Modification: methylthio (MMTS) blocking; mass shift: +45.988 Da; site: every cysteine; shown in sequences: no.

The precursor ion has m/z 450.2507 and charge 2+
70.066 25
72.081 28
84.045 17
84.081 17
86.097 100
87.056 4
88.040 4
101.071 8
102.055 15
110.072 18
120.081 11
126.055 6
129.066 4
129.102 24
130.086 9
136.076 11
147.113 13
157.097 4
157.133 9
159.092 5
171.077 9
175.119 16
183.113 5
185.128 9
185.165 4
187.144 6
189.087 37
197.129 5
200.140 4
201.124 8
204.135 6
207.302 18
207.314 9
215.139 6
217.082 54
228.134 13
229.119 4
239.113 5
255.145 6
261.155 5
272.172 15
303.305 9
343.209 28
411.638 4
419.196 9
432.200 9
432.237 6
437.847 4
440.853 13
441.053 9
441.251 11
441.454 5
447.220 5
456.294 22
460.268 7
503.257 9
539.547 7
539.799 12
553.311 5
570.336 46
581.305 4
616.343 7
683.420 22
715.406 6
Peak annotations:
* 175.119 = y1
* 272.172 = y2
* 343.209 = y3
* 456.294 = y4
* 570.336 = y5
* 683.420 = y6
* 217.082 = b2
* 255.145 = y2-NH3
* 553.311 = y5-NH3
* 189.087 = a2
* 157.133 = internal-IA-CO
* 185.128 = internal-IA
* 200.140 = internal-IN-CO
* 228.134 = internal-IN
* 70.066 = imm(P)
* 84.045 = imm(E-H2O)
* 86.097 = imm(L/I)
* 87.056 = imm(N)
* 102.055 = imm(E)
Likeliest peptide: SEINIAPR, 0.99
Modifications: none | Chemical formula: C38H66N12O13 | Theoretical neutral mass: 898.4872 Da | Precursor error: -0.4 ppm | Explained intensity: 54% | Cleavages seen: 6 of 7 | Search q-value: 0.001 | Taxon: Mus musculus | Precursor neutral mass: 898.487 Da | Specificity: one end was not made by the enzyme

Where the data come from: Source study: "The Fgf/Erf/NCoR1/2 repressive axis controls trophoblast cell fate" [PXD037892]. The sample originates from Mus musculus. Experimental condition: strain: TSGFP trophoblast stem cell line; material: trophoblast stem cells; genotype: Tbl1x-3xFlag overexpression; treatment: PD0325901; dose: 3 µM; extract: anti-FLAG co-immunoprecipitation of nuclear extract, on-bead digest; method: Q Exactive HF. Peptides were produced with trypsin as the protease. Dissociation method: HCD.